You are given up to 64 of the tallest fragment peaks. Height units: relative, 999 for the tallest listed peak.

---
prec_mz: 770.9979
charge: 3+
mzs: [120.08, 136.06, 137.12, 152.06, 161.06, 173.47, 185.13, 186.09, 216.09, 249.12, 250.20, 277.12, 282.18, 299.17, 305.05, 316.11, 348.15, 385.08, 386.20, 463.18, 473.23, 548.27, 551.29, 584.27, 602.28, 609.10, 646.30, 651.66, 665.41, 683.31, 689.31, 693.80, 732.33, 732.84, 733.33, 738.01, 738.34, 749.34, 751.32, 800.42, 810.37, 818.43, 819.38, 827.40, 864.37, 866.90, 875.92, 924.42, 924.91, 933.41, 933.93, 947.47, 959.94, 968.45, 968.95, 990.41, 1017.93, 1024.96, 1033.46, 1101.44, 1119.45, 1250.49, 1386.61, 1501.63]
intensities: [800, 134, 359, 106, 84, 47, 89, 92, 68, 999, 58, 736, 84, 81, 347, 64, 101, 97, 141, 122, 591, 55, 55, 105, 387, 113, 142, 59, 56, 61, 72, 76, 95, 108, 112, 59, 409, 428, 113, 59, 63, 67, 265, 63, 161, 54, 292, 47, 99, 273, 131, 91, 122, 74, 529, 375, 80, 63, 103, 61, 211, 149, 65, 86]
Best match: FEADLK[Label:13C(6)15N(2)]DK[Label:13C(6)15N(2)]MEGS[Phospho]DFESSGGR[Label:13C(6)15N(4)] (99%)
Mods: a heavy SILAC label on K6, a heavy SILAC label on K8, phosphorylation on S12 and a heavy SILAC label on R20; Formula: C74[13C]18H142N17[15N]8O39PS; Precursor mass error: -0.1 ppm; Intensity explained: 71%; From protein: Inhibitor of growth protein 5 (ING5, Q8WYH8); Residues: 107-126; Protein's organism: Homo sapiens; Stretches of unproven order: F1-E2, L5-D7, K8-S12
Fragment ions:
- immonium F, 120.08
- y1, 185.13
- a2, 249.12
- int(LK[Label:13C(6)15N(2)]), 250.20
- b2, 277.12
- y3, 299.17
- int(EAD), 316.11
- b3, 348.15
- y4, 386.20
- b4, 463.18
- y5, 473.23
- y6-H2O, 584.27
- y6, 602.28
- y13-H3PO4++, 693.80
- b13-H3PO4++, 732.84
- b13-H3PO4++ 13C, 733.33
- precursor-H3PO4+++, 738.34
- y7, 749.34
- y14-H3PO4++, 751.32
- b7-NH3, 810.37
- y15-H3PO4++, 819.38
- b7, 827.40
- y8, 864.37
- y16-H3PO4++, 875.92
- y16++, 924.91
- y18-H3PO4++, 968.95
- y10-H3PO4, 990.41
- y18++, 1017.93
- y19-H3PO4++, 1033.46
- y11-H3PO4, 1119.45
- y12-H3PO4, 1250.49
- y13-H3PO4, 1386.61
- y14-H3PO4, 1501.63

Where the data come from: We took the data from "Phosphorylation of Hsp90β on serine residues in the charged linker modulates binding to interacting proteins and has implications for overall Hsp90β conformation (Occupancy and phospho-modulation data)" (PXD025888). Organism of origin: Homo sapiens. Instrument for these spectra: Orbitrap Fusion.